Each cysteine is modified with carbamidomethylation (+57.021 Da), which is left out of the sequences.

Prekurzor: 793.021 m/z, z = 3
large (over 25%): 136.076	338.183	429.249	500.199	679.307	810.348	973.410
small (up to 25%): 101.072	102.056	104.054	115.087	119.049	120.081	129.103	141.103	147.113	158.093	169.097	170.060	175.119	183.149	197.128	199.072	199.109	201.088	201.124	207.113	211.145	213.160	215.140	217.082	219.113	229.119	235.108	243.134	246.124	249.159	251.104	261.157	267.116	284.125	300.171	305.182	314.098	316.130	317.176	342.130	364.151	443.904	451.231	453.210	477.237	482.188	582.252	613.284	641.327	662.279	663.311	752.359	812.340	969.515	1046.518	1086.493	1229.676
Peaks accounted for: {"immonium E": 102.056, "immonium M": 104.054, "immonium Y": 136.076, "internal-PA-CO": 141.103, "y1-NH3": 158.093, "internal-PA": 169.097, "y1": 175.119, "internal-DT-H2O": 199.072, "internal-AE": 201.088, "internal-DL-CO": 201.124, "a2": 207.113, "internal-EI-CO": 215.140, "internal-DT": 217.082, "internal-DL": 229.119, "b2": 235.108, "internal-EI": 243.134, "internal-PAD": 284.125, "internal-IW": 300.171, "internal-WE": 316.130, "y2": 338.183, "internal-PED": 342.130, "b3": 364.151, "y3": 453.210, "b4": 477.237, "internal-PADTD": 500.199, "y4": 582.252, "internal-PADTDL": 613.284, "y5-NH3": 662.279, "b5": 663.311, "y5": 679.307, "y6": 810.348, "y7": 973.410, "y8": 1086.493}
Best match: YAEIWEPADTDLYMPEDYR (99%)
Modified residues: none | Elemental formula: C108H149N23O36S | Monoisotopic mass: 2376.0256 Da | Bonds covered: 12 of 18 | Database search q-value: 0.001 | Source protein: Major surface protein (HMPREF9195_00983, A0AA87NTL4) | Location: 138-156 | Measured neutral mass: 2376.041 Da | Termini: one end was not made by the enzyme

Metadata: Experimental condition: material: cell pellet. Digestion: trypsin. Recorded on Q Exactive.